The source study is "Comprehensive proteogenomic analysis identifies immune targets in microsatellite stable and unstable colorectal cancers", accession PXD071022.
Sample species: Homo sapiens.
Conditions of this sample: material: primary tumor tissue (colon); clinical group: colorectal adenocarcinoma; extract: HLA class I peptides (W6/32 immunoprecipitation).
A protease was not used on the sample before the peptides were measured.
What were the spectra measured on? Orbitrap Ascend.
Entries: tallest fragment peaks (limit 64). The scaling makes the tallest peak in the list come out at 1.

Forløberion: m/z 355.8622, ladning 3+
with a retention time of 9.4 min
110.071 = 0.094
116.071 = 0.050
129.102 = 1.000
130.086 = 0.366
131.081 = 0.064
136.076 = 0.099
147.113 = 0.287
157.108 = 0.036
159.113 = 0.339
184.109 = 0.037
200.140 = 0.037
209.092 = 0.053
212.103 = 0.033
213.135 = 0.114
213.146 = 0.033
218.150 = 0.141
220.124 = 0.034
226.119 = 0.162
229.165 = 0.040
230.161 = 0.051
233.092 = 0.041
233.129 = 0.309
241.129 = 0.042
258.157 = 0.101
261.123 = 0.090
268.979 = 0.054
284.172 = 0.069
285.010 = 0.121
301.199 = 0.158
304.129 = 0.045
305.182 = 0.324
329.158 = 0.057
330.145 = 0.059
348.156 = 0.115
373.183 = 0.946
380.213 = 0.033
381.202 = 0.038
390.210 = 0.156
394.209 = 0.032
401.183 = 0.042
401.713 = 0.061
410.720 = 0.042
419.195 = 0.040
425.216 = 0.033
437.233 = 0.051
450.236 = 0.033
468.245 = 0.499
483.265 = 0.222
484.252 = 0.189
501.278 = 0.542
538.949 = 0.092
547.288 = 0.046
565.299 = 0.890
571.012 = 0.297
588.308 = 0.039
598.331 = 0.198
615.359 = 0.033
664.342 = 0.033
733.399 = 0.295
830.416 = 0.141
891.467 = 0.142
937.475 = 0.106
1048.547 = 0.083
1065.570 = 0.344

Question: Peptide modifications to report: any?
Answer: No.

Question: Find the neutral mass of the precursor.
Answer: Neutral mass = 3 × (m/z − 1.00728) = 1064.565 Da.

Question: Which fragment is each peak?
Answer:
ion	m/z
y1	147.113
y2	218.150
y3	305.182
y4	468.245
y5	565.299
b2	258.157
b3	373.183
b4	501.278
b5	598.331
b6^2	381.202
y1-H2O	129.102
y1-NH3	130.086
y2-H2O	200.140
y4-H2O	450.236
y5-H2O	547.288
b2-NH3	241.129
b4-H2O	483.265
b4-NH3	484.252
b7-H2O	830.416
a2	230.161
parent	1065.570
internal PY-CO	233.129
internal PY	261.123
internal PYS-H2O	330.145
internal PYS	348.156
internal PYSA	419.195
imm Y	136.076

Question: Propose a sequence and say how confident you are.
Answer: RTDKPYSAK
Assignment confidence: high
Not ruled out: none close

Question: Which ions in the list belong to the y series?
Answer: y1, y2, y3, y4 and y5.

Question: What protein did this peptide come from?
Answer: Claudin-4 (CLDN4, O14493), residues 188 to 196.

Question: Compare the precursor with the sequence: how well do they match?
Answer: Expected m/z 355.8611; deviation +3.1 ppm.